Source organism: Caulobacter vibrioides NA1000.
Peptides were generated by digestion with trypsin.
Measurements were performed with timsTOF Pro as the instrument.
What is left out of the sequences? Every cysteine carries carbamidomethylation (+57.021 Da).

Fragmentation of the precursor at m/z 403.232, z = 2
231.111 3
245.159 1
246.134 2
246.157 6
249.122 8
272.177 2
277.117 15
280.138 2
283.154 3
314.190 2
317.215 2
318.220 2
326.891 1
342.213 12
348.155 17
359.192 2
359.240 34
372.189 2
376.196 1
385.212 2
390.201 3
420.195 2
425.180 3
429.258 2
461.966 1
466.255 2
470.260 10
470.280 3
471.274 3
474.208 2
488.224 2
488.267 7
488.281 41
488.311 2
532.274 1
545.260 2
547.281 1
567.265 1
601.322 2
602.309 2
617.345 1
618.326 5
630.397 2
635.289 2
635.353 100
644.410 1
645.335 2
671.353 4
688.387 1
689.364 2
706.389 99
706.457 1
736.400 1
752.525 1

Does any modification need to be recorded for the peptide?
None.

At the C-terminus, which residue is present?
R = arginine.

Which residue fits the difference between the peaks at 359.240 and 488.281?
The spacing comes out at 129.041. That corresponds to glutamate (E), residue mass 129.043.

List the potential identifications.
#1 VAFELAR [0.99]

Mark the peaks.
246.157	y2
249.122	int. FE-CO
277.117	int. FE
342.213	y3-NH3
348.155	int. AFE
359.240	y3
372.189	int. FEL-H2O
390.201	int. FEL
488.281	y4
617.345	y5-H2O
618.326	y5-NH3
635.353	y5
689.364	y6-NH3
706.389	y6

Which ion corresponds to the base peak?
m/z 635.353, ion y5, the last 5 residues (FELAR), charge 1+.